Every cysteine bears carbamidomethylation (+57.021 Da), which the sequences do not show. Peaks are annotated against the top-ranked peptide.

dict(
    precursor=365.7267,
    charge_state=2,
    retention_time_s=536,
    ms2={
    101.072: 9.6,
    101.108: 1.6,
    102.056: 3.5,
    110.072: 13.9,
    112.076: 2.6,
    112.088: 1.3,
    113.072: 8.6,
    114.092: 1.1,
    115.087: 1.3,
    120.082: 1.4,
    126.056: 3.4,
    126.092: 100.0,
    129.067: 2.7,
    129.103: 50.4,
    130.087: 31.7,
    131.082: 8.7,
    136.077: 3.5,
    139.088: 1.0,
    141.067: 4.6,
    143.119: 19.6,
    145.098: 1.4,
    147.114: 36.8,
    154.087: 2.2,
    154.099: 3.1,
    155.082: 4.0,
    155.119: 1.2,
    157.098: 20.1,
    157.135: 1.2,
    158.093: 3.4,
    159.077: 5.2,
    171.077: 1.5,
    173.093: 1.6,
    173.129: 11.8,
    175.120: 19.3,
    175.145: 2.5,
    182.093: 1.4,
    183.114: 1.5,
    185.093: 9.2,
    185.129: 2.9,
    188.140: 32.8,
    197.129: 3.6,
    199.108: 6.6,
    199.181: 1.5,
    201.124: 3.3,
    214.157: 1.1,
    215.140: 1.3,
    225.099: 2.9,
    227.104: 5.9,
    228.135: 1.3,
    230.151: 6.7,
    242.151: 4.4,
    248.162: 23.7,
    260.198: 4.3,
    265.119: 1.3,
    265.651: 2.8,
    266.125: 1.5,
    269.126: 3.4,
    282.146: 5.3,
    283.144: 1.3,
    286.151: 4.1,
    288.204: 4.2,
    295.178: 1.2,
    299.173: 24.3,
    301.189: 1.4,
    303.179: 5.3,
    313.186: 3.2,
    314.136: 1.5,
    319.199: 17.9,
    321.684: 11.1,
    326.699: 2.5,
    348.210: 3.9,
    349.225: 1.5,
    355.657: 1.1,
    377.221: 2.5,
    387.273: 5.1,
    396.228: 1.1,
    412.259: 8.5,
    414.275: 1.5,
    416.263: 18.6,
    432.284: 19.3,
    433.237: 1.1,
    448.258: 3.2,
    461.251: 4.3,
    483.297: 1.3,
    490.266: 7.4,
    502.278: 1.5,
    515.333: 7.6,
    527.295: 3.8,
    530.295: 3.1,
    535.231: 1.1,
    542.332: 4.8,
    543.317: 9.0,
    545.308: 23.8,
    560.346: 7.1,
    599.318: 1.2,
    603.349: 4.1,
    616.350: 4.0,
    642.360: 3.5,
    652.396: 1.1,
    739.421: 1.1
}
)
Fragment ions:
y1 147.114
y2 260.198
y4 432.284
b2 228.135
b3 299.173
y1-NH3 130.087
y4-H2O 414.275
b3-NH3 282.146
a1 129.103
K immonium 101.108
Candidate: K(fo)AATALK
Reliability: uncertain, 50%
Runners-up: (fo)-KAATALK [uncertain, 40%]
Protein match: Protein disulfide-isomerase A6 (PDIA6, Q15084)
Protein's organism: Homo sapiens

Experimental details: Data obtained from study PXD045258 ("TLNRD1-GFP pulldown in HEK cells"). Species: Homo sapiens. Experimental condition: strain: HEK293T; material: cell lysate; genotype: transient expression of GFP; treatment: GFP bait (control); medium: DMEM with 10% fetal bovine serum; extract: GFP-Trap pulldown. Digest: trypsin. Spectra from Orbitrap Fusion Lumos, fragmentation method HCD.